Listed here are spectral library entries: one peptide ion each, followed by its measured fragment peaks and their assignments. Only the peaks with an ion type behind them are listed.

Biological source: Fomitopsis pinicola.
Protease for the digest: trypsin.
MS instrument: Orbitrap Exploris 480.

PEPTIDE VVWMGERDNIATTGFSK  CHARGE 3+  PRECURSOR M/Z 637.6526
120.081, 66 imm F
129.102, 39 y1-H2O+
130.087, 18 y1-NH3+
147.113, 51 y1+
159.092, 96 imm W
171.149, 100 a2+
199.144, 40 b2+
200.141, 14 int. NI-CO
228.137, 17 int. NI
234.146, 38 y2+
438.234, 23 y4+
539.277, 23 y5+
640.333, 25 y6+
698.348, 55 y13++
711.374, 17 y7+
763.862, 54 y14++
856.910, 61 y15++
857.409, 83 y15++ iso1
Probability correct: 99%

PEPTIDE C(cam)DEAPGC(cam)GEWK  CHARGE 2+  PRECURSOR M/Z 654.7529
129.102, 13 y1-H2O+
133.043, 40 a1+
248.067, 9 a2+
276.065, 49 b2+
315.113, 6 int. PGC(cam)
333.190, 11 y2+
405.108, 36 b3+
501.174, 16 int. PGC(cam)GE
519.256, 8 y4+
736.307, 14 y6+
833.360, 100 y7+
904.392, 15 y8+
1033.445, 6 y9+
Probability correct: 99%